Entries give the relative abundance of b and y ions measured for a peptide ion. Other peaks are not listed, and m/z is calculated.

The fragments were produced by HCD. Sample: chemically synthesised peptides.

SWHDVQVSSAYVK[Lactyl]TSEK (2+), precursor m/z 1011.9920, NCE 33
147.113 / 0.154 y1,
276.155 / 0.136 y2,
363.187 / 0.247 y3,
411.178 / 0.556 b3,
464.235 / 0.462 y4,
526.204 / 1.000 b4,
625.273 / 0.526 b5,
664.351 / 0.688 y5,
753.331 / 0.449 b6,
763.420 / 0.310 y6,
852.400 / 0.188 b7,
875.436 / 0.349 y15^2,
926.483 / 0.237 y7,
939.432 / 0.049 b8,
997.520 / 0.193 y8,
1084.552 / 0.270 y9,
1097.501 / 0.097 b10,
1171.584 / 0.717 y10,
1260.564 / 0.085 b11,
1270.652 / 0.418 y11,
1359.633 / 0.161 b12,
1398.711 / 0.405 y12,
1497.780 / 0.211 y13,
1612.807 / 0.320 y14

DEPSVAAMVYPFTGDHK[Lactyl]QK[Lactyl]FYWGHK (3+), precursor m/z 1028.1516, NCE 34
147.113 / 0.609 y1,
245.077 / 1.000 b2,
284.172 / 0.314 y2,
341.193 / 0.776 y3,
429.162 / 0.221 b4,
527.273 / 0.402 y4,
690.336 / 0.341 y5,
837.404 / 0.271 y6,
1010.489 / 0.352 y15^2,
1037.520 / 0.250 y7,
1165.579 / 0.281 y8,
1365.695 / 0.307 y9,
1502.754 / 0.332 y10

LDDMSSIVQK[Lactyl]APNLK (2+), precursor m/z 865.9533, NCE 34
147.113 / 0.171 y1,
229.118 / 0.151 b2,
260.197 / 0.129 y2,
344.145 / 0.572 b3,
374.240 / 0.070 y3,
471.293 / 1.000 y4,
542.330 / 0.356 y5,
562.218 / 0.050 b5,
742.446 / 0.210 y6,
809.411 / 0.045 y14^2,
870.504 / 0.188 y7,
969.573 / 0.489 y8,
1082.657 / 0.061 y9,
1169.689 / 0.144 y10,
1256.721 / 0.188 y11,
1502.788 / 0.038 y13

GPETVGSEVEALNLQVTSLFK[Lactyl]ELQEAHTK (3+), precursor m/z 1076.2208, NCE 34
147.113 / 0.399 y1,
155.081 / 0.768 b2,
284.124 / 0.745 b3,
385.219 / 0.591 y3,
456.257 / 0.851 y4,
484.240 / 0.565 b5,
585.299 / 0.587 y5,
713.358 / 0.437 y6,
826.442 / 0.767 y7,
955.484 / 0.520 y8,
1155.600 / 0.742 y9,
1302.669 / 0.687 y10,
1603.833 / 1.000 y13

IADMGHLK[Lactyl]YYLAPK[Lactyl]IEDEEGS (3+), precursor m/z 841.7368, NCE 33
106.050 / 0.298 y1,
163.071 / 0.364 y2,
185.128 / 0.557 b2,
625.276 / 0.541 b6,
738.360 / 0.379 b7,
938.476 / 0.708 b8,
1075.479 / 0.458 y9,
1101.540 / 0.745 b9,
1264.603 / 1.000 b10,
1377.687 / 0.430 b11,
1448.724 / 0.582 b12

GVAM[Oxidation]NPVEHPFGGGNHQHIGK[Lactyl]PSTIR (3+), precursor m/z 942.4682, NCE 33
157.097 / 0.264 b2,
175.119 / 0.264 y1,
228.134 / 0.525 b3,
288.203 / 0.040 y2,
389.251 / 0.052 y3,
540.812 / 0.179 y9^2,
573.336 / 0.552 y5,
773.452 / 0.083 y6,
809.365 / 0.044 b16^2,
830.473 / 1.000 y7,
889.458 / 0.031 y16^2,
937.985 / 0.148 y17^2,
941.924 / 0.031 b18^2,
943.557 / 0.429 y8,
1006.514 / 0.098 y18^2,
1071.035 / 0.028 y19^2,
1080.616 / 0.635 y9,
1120.570 / 0.037 y20^2,
1169.096 / 0.222 y21^2,
1208.675 / 0.262 y10,
1226.117 / 0.080 y22^2

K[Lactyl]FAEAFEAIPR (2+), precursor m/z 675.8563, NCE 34
175.119 / 0.066 y1,
272.172 / 0.221 y2,
348.192 / 0.190 b2,
385.256 / 0.052 y3,
419.229 / 0.265 b3,
456.293 / 0.157 y4,
548.271 / 0.033 b4,
585.336 / 0.109 y5,
732.404 / 0.221 y6,
803.441 / 0.389 y7,
895.420 / 0.004 b7,
932.484 / 0.354 y8,
966.457 / 0.004 b8,
1003.521 / 1.000 y9,
1150.589 / 0.308 y10

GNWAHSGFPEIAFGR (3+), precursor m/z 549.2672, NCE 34
172.072 / 0.035 b2,
175.119 / 0.442 y1,
232.140 / 0.124 y2,
379.209 / 0.331 y3,
395.216 / 0.170 y7^2,
429.188 / 0.056 b4,
450.246 / 1.000 y4,
477.714 / 0.040 b9^2,
542.236 / 0.059 b10^2,
563.330 / 0.760 y5,
566.247 / 0.072 b5,
598.778 / 0.048 b11^2,
653.279 / 0.065 b6,
692.373 / 0.384 y6,
710.300 / 0.167 b7,
789.425 / 0.233 y7,
857.369 / 0.402 b8,
993.515 / 0.041 y9,
1080.547 / 0.049 y10,
1083.464 / 0.176 b10

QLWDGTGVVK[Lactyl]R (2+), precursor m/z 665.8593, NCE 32
175.119 / 1.000 y1,
242.150 / 0.211 b2,
375.235 / 0.149 y2,
428.229 / 0.172 b3,
474.303 / 0.256 y3,
543.256 / 0.011 b4,
573.372 / 0.069 y4,
630.393 / 0.437 y5,
731.441 / 0.258 y6,
788.462 / 0.748 y7,
903.489 / 0.608 y8,
1089.569 / 0.929 y9,
1202.653 / 0.006 y10

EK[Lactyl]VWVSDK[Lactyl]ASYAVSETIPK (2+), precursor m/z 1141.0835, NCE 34
147.113 / 0.210 y1,
244.166 / 0.879 y2,
330.166 / 0.917 b2,
429.234 / 1.000 b3,
615.314 / 0.196 b4,
674.372 / 0.284 y6,
714.382 / 0.198 b5,
1094.573 / 0.243 y10,
1567.785 / 0.267 y14

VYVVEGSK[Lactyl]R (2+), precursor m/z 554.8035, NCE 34
175.119 / 0.159 y1,
263.139 / 0.827 b2,
362.207 / 0.215 b3,
374.203 / 0.007 y6^2,
375.235 / 0.014 y2,
461.276 / 0.012 b4,
462.267 / 0.044 y3,
519.289 / 0.456 y4,
590.318 / 0.008 b5,
648.331 / 0.673 y5,
747.400 / 1.000 y6,
846.468 / 0.868 y7,
1009.531 / 0.135 y8

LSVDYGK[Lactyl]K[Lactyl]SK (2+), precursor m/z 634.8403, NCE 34
147.113 / 0.158 y1,
201.123 / 0.368 b2,
234.145 / 0.083 y2,
415.219 / 0.072 b4,
427.735 / 0.074 y6^2,
434.261 / 0.327 y3,
634.377 / 0.094 y4,
691.398 / 0.638 y5,
854.462 / 0.615 y6,
969.489 / 1.000 y7,
1068.557 / 0.416 y8,
1155.589 / 0.422 y9

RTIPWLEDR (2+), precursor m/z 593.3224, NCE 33
175.119 / 1.000 y1,
258.156 / 0.041 b2,
290.146 / 0.734 y2,
371.240 / 0.214 b3,
408.206 / 0.091 y6^2,
419.188 / 0.034 y3,
532.273 / 0.031 y4,
654.372 / 0.199 b5,
718.352 / 0.058 y5,
767.456 / 0.140 b6,
815.405 / 0.479 y6,
896.499 / 0.514 b7,
928.489 / 0.163 y7,
1011.526 / 0.659 b8,
1029.536 / 0.432 y8

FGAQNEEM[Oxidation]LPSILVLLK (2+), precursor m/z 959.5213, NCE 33
147.113 / 0.269 y1,
205.097 / 0.330 b2,
260.197 / 0.259 y2,
276.134 / 0.213 b3,
373.281 / 0.343 y3,
404.193 / 0.157 b4,
441.805 / 0.020 y8^2,
472.349 / 0.198 y4,
518.236 / 0.051 b5,
585.433 / 0.217 y5,
647.278 / 0.075 b6,
698.517 / 0.043 y6,
776.321 / 0.044 b7,
785.549 / 0.056 y7,
882.602 / 1.000 y8,
923.356 / 0.054 b8,
995.686 / 0.254 y9,
1036.440 / 0.155 b9,
1142.722 / 0.193 y10,
1220.525 / 0.030 b11,
1271.764 / 0.218 y11,
1333.609 / 0.064 b12,
1400.807 / 0.093 y12,
1446.693 / 0.034 b13,
1514.850 / 0.125 y13